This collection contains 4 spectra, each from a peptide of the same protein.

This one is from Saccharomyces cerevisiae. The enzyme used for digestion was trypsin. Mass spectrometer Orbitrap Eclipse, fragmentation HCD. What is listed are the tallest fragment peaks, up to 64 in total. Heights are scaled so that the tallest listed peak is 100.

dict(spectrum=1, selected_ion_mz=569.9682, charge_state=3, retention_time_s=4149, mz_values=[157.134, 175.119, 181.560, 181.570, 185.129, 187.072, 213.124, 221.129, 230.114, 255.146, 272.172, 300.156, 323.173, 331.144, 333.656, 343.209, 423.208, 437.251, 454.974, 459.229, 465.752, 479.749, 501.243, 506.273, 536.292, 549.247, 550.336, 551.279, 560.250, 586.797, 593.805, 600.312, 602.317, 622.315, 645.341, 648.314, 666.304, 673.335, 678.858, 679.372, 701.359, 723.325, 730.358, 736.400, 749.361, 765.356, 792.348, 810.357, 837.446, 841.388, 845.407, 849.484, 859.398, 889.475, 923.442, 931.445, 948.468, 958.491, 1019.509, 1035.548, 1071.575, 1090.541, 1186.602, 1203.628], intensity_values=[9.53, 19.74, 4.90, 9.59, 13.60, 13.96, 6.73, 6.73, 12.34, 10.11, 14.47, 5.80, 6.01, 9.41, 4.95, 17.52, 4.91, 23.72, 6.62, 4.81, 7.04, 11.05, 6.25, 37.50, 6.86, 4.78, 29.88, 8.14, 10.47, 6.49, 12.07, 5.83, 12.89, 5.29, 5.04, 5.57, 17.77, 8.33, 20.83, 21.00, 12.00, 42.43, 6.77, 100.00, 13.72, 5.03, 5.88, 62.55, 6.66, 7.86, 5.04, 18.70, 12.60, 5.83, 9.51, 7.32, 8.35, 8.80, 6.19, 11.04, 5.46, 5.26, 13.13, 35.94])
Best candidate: TQIC[+57.0215]GIGEIGEIYVR
Match probability: 0.90
Peak identities:
| m/z | ion |
|---|---|
| 175.119 | y1 |
| 230.114 | b2 |
| 300.156 | internal-IGE |
| 331.144 | internal-IC[+57.0215]G |
| 437.251 | y3 |
| 550.336 | y4 |
| 560.250 | b5 |
| 645.341 | a6 |
| 673.335 | b6 |
| 679.372 | y5 |
| 730.358 | b7 |
| 736.400 | y6 |
| 841.388 | b8-H2O |
| 849.484 | y7 |
| 859.398 | b8 |
| 1035.548 | y9 |

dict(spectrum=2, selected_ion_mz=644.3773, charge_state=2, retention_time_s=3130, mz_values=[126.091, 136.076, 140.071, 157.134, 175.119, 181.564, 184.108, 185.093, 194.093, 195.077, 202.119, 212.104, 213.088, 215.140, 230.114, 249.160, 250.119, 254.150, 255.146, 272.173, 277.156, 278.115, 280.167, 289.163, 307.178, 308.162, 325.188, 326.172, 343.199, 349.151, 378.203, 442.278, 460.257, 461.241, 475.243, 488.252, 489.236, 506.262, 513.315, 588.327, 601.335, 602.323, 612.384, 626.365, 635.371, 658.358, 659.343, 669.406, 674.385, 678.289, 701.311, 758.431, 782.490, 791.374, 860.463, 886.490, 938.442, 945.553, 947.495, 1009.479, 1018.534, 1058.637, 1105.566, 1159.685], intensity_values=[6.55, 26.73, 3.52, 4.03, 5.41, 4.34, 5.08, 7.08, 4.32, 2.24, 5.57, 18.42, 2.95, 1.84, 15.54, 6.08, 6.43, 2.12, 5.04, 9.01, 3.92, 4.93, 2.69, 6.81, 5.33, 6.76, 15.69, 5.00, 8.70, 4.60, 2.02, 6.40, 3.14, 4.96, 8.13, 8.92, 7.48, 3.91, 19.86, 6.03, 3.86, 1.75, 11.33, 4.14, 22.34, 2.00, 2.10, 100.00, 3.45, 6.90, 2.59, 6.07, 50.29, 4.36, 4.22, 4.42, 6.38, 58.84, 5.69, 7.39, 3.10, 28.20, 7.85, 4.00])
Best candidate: QTIYLGVAK[+42.0106]PR
Match probability: 0.99
Peak identities:
| m/z | ion |
|---|---|
| 126.091 | imm. K(ac)-NH3 |
| 136.076 | imm. Y |
| 175.119 | y1 |
| 202.119 | a2 |
| 212.104 | b2-H2O |
| 213.088 | b2-NH3 |
| 215.140 | internal-TI |
| 230.114 | b2 |
| 249.160 | internal-IY-CO |
| 255.146 | y2-NH3 |
| 272.173 | y2 |
| 277.156 | internal-IY |
| 325.188 | b3-H2O |
| 326.172 | b3-NH3 |
| 343.199 | b3 |
| 378.203 | internal-TIY |
| 442.278 | y3 |
| 488.252 | b4-H2O |
| 489.236 | b4-NH3 |
| 506.262 | b4 |
| 513.315 | y4 |
| 601.335 | b5-H2O |
| 602.323 | b5-NH3 |
| 612.384 | y5 |
| 635.371 | precursor-H2O^2 |
| 658.358 | b6-H2O |
| 659.343 | b6-NH3 |
| 669.406 | y6 |
| 782.490 | y7 |
| 945.553 | y8 |
| 1058.637 | y9 |
| 1159.685 | y10 |
Likely interfering peptide: NYAFLGEEGMR (2+, m/z 643.80): b2 278.115, b3 349.151, y6 678.289, y7 791.374, y8 938.442, y9 1009.479

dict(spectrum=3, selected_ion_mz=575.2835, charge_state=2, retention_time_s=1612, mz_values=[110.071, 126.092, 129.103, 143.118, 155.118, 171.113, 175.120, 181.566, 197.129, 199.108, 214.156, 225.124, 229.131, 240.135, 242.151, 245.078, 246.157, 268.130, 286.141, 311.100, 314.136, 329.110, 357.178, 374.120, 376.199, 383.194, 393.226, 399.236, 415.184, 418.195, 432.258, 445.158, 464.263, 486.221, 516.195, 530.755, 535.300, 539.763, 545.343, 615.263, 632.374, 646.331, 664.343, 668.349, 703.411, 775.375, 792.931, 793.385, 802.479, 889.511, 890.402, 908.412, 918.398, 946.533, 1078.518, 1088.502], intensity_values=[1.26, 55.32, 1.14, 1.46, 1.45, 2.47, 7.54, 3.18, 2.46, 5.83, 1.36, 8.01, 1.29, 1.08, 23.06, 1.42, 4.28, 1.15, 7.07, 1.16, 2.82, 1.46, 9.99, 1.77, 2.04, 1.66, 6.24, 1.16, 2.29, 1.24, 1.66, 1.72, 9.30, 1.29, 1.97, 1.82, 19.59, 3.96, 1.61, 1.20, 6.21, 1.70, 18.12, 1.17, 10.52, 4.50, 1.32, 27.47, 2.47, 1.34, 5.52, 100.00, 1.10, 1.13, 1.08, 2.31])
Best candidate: AK[+42.0106]DEEAAFAR
Match probability: 0.99
Peak identities:
| m/z | ion |
|---|---|
| 126.092 | imm. K(ac)-NH3 |
| 143.118 | imm. K(ac) |
| 175.120 | y1 |
| 214.156 | a2 |
| 225.124 | b2-NH3 |
| 229.131 | y2-NH3 |
| 242.151 | b2 |
| 245.078 | internal-DE |
| 246.157 | y2 |
| 286.141 | internal-K[+42.0106]D |
| 357.178 | b3 |
| 374.120 | internal-DEE |
| 376.199 | y3-NH3 |
| 393.226 | y3 |
| 415.184 | internal-K[+42.0106]DE |
| 445.158 | internal-DEEA |
| 464.263 | y4 |
| 486.221 | b4 |
| 530.755 | y9-H2O^2 |
| 535.300 | y5 |
| 539.763 | y9^2 |
| 615.263 | b5 |
| 646.331 | y6-H2O |
| 664.343 | y6 |
| 775.375 | y7-H2O |
| 793.385 | y7 |
| 890.402 | y8-H2O |
| 908.412 | y8 |
| 1078.518 | y9 |

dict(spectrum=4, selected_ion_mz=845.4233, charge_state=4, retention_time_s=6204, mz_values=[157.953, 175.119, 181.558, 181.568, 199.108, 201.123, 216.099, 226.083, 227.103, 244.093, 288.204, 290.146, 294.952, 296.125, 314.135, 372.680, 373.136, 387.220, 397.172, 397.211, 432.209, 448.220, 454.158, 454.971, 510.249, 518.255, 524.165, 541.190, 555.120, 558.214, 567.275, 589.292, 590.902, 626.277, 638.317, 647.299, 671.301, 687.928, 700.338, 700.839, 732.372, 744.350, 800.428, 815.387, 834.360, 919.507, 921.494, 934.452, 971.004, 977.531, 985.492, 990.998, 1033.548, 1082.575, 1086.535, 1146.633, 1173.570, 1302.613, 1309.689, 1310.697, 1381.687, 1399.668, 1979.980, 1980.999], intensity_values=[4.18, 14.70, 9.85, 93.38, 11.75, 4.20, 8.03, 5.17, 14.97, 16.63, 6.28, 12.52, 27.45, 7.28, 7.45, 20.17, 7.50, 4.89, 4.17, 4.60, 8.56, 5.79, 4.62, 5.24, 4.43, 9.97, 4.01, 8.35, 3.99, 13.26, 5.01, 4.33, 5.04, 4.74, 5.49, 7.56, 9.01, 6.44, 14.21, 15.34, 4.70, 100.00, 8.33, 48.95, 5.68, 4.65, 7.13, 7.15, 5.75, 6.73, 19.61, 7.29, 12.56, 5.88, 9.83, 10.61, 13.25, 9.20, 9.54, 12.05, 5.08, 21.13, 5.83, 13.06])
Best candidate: NEENALYPLLHMVLDNLPESTK[+42.0106]APELDDR
Match probability: 0.99
Peak identities:
| m/z | ion |
|---|---|
| 175.119 | y1 |
| 199.108 | internal-PE-CO |
| 216.099 | a2 |
| 226.083 | b2-H2O |
| 227.103 | internal-PE |
| 244.093 | b2 |
| 290.146 | y2 |
| 296.125 | internal-PES-H2O |
| 314.135 | internal-PES |
| 372.680 | y6^2 |
| 373.136 | b3 |
| 518.255 | y4 |
| 541.190 | b5-NH3 |
| 558.214 | b5 |
| 647.299 | y5 |
| 671.301 | b6 |
| 700.338 | y12^2 |
| 700.839 | y12^2 iso1 |
| 744.350 | y6 |
| 815.387 | y7 |
| 834.360 | b7 |
| 985.492 | y8 |
| 1086.535 | y9 |
| 1173.570 | y10 |
| 1302.613 | y11 |
| 1399.668 | y12 |
| 1979.980 | b17 |
| 1980.999 | b17 iso1 |

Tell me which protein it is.
L-2-aminoadipate reductase (LYS2, P07702).

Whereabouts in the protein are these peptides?
QTIYLGVAKPR (333-343), TQICGIGEIGEIYVR (611-625), AKDEEAAFAR (1008-1017), NEENALYPLLHMVLDNLPESTKAPELDDR (1286-1314).

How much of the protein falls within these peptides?
The protein has 1392 residues and they cover 65 of them (5%).